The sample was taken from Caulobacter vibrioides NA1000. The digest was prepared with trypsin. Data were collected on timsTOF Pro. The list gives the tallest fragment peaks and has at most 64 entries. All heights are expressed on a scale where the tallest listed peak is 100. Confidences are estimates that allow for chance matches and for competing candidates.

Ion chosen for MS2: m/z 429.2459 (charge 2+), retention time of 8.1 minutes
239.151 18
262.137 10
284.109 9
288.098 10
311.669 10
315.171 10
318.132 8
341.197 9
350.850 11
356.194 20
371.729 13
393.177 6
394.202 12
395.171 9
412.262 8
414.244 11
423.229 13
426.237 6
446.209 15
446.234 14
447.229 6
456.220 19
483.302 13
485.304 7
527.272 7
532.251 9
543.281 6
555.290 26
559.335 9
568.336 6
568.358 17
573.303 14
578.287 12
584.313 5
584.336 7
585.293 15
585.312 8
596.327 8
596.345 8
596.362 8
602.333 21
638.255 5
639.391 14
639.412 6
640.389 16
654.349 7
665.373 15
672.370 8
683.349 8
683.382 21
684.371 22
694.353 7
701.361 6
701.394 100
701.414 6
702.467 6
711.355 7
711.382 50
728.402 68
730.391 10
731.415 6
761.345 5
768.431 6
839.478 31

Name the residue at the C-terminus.
Lysine (K).

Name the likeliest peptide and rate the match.
GVVRPSDK, probability 95%

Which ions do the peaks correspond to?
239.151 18 unassigned
262.137 10 y2
284.109 9 unassigned
288.098 10 unassigned
311.669 10 unassigned
315.171 10 unassigned
318.132 8 unassigned
341.197 9 unassigned
350.850 11 unassigned
356.194 20 b7²⁺
371.729 13 unassigned
393.177 6 unassigned
394.202 12 unassigned
395.171 9 unassigned
412.262 8 b4
414.244 11 unassigned
423.229 13 unassigned
426.237 6 unassigned
446.209 15 unassigned
446.234 14 unassigned
447.229 6 unassigned
456.220 19 int. RPSD
483.302 13 unassigned
485.304 7 unassigned
527.272 7 unassigned
532.251 9 unassigned
543.281 6 unassigned
555.290 26 unassigned
559.335 9 unassigned
568.336 6 unassigned
568.358 17 a6
573.303 14 unassigned
578.287 12 unassigned
584.313 5 y5-H2O
584.336 7 unassigned
585.293 15 y5-NH3
585.312 8 unassigned
596.327 8 unassigned
596.345 8 b6
596.362 8 unassigned
602.333 21 y5
638.255 5 unassigned
639.391 14 unassigned
639.412 6 unassigned
640.389 16 unassigned
654.349 7 unassigned
665.373 15 unassigned
672.370 8 unassigned
683.349 8 unassigned
683.382 21 y6-H2O
684.371 22 y6-NH3
694.353 7 b7-NH3
701.361 6 unassigned
701.394 100 y6
701.414 6 unassigned
702.467 6 unassigned
711.355 7 unassigned
711.382 50 b7
728.402 68 unassigned
730.391 10 unassigned
731.415 6 unassigned
761.345 5 unassigned
768.431 6 unassigned
839.478 31 unassigned

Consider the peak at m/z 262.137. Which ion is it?
For m/z 262.137, the assignment is y2: the last 2 residues (DK), charge 1+.

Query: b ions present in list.
b4, b6 and b7.